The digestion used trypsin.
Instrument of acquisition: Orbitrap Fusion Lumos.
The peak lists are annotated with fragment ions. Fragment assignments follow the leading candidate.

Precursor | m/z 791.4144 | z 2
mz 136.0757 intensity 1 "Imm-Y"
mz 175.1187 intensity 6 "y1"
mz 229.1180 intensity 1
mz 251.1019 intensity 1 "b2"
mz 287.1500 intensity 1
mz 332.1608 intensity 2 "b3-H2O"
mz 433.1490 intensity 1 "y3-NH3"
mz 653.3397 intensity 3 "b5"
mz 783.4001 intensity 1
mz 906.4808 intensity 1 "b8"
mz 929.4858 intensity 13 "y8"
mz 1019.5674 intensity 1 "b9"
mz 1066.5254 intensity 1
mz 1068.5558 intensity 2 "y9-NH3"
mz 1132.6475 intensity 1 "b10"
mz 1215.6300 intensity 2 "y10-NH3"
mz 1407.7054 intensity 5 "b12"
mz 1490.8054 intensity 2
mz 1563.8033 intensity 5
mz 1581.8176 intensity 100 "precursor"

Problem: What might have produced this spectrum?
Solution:
* YSVFRPGVLLC[Carbamidomethyl]DR | 99%